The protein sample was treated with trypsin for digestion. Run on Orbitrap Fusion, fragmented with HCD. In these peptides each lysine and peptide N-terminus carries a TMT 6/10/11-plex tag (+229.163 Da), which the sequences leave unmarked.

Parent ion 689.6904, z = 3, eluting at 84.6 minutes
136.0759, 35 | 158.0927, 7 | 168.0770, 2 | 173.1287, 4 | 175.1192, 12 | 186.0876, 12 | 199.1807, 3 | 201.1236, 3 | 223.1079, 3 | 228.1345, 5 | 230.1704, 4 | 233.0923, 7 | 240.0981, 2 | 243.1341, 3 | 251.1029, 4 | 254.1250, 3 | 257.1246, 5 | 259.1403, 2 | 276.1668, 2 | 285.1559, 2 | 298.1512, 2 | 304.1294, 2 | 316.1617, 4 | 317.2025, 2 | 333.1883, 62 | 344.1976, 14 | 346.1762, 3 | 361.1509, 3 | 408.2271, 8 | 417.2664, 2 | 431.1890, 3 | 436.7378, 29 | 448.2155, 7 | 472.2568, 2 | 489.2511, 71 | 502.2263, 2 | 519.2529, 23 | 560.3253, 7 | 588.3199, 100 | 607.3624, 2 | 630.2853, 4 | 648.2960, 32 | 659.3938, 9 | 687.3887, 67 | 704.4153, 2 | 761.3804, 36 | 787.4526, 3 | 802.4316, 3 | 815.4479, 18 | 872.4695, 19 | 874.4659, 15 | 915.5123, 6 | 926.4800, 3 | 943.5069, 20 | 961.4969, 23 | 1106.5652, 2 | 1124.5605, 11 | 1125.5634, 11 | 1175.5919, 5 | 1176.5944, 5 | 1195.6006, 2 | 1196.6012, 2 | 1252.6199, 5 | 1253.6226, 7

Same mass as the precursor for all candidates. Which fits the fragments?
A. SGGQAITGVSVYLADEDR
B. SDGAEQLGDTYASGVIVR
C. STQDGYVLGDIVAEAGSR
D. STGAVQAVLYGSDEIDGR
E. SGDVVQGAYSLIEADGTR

E
Matched ions (b and y): 2 for A, 3 for B, 5 for C, 3 for D and 20 for E.

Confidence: very high
Assignments: 136.0759 [Imm-Y]; 158.0927 [y1-NH3]; 173.1287 [internal SL-CO]; 175.1192 [y1]; 186.0876 [internal QG]; 201.1236 [internal SL]; 223.1079 [internal YS-CO]; 228.1345 [internal VQ]; 230.1704 [whole tag]; 233.0923 [internal YS-H2O]; 243.1341 [internal IE]; 251.1029 [internal YS]; 257.1246 [internal QGA]; 259.1403 [y2-NH3]; 276.1668 [y2]; 285.1559 [internal VQG]; 316.1617 [y3-NH3]; 317.2025 [b1]; 333.1883 [y3]; 431.1890 [y4-NH3]; 448.2155 [y4]; 489.2511 [b3]; 502.2263 [y5-NH3]; 519.2529 [y5]; 560.3253 [a4]; 588.3199 [b4]; 630.2853 [y6-H2O]; 648.2960 [y6]; 659.3938 [a5]; 687.3887 [b5]; 761.3804 [y7]; 787.4526 [a6]; 815.4479 [b6]; 872.4695 [b7]; 874.4659 [y8]; 915.5123 [a8]; 926.4800 [b8-NH3]; 943.5069 [b8]; 961.4969 [y9]; 1106.5652 [b9]; 1124.5605 [y10]; 1125.5634 [y10 13C]; 1175.5919 [b10-H2O]; 1176.5944 [b10-H2O 13C]; 1195.6006 [y11]; 1196.6012 [y11 13C]; 1252.6199 [y12]; 1253.6226 [y12 13C]